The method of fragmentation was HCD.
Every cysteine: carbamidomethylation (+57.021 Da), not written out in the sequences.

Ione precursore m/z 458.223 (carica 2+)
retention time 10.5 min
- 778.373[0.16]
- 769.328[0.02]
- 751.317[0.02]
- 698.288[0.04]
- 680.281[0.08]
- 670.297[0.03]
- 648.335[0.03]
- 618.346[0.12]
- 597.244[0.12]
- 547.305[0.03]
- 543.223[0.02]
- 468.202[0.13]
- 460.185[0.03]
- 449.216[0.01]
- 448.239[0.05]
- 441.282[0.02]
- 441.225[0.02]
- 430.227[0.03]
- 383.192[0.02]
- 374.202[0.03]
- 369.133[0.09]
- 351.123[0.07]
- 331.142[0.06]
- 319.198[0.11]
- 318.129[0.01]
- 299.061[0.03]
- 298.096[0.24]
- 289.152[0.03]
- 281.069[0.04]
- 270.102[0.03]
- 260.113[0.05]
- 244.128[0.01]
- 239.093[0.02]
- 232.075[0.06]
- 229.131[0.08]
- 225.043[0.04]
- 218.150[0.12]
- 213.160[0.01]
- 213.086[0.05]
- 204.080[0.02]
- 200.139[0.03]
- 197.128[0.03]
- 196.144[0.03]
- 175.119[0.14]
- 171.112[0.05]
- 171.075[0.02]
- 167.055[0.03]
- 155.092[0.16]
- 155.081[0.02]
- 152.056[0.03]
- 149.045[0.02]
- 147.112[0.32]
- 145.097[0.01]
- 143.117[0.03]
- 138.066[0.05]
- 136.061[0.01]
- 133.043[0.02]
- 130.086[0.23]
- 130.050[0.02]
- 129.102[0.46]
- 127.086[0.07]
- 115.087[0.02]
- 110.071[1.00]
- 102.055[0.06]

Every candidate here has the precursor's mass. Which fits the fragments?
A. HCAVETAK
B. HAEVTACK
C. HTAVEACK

The answer is A. Match counts for b and y ions: 13 for A, 3 for B and 3 for C.

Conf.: 0.99
Interpreted peaks: immonium H at 110.071, y1-H2O at 129.102, y1 at 147.112, b2 at 298.096, y1-NH3 at 130.086, y7 at 778.373, b4 at 468.202, y2 at 218.150, b5 at 597.244, y6 at 618.346, y3 at 319.198, b3 at 369.133, b6-H2O at 680.281, b3-H2O at 351.123, CAV internal at 331.142, CA internal at 232.075, immonium E at 102.055, AV internal at 171.112, y4 at 448.239, b6 at 698.288, CAVE internal at 460.185, AV-CO internal at 143.117, y5 at 547.305, y4-H2O at 430.227, y2-H2O at 200.139, a6 at 670.297, a2 at 270.102, CA-CO internal at 204.080, b7 at 769.328, immonium C(cam) at 133.043, b7-H2O at 751.317, prec-H2O^2 at 449.216